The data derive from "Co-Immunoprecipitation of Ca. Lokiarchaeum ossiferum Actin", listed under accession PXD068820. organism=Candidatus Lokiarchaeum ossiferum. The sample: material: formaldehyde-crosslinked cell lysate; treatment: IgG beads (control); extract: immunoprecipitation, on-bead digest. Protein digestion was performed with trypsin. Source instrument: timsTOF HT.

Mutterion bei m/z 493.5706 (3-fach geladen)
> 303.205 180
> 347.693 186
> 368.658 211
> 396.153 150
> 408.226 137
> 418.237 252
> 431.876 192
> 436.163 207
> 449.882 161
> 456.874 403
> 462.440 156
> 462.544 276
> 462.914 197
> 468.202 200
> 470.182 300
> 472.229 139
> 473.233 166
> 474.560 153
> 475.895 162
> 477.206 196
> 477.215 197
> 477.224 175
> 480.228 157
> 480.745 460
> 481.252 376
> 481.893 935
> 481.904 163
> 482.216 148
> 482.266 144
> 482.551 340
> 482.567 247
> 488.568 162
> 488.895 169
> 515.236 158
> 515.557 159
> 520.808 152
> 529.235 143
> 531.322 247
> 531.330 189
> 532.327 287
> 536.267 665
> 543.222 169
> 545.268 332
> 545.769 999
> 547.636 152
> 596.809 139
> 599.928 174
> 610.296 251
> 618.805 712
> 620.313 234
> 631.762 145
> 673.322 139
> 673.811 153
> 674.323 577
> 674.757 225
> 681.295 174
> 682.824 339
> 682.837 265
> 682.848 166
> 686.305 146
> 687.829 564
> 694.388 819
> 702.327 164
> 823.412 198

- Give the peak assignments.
  418.237 [y3 +DRK]; 531.322 [y4 +L]; 694.388 [y5 +Y]; 347.693 [y5++]; 480.745 [y7++ +HE]; 545.268 [y8++ +E]; 618.805 [y9++ +F]; 682.837 [y10++ +Q]; 472.229 [y7-NH3++]; 536.267 [y8-H2O++]; 610.296 [y9-NH3++]; 674.323 [y10-NH3++]

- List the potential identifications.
  1. NQFEHEYLDRK: 0.99

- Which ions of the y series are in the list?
  y3, y4, y5, y7, y8, y9 and y10.

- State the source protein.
  ATP-dependent RNA helicase SrmB (NEF87_000481, A0ABY6HL95), residues 1633 to 1643.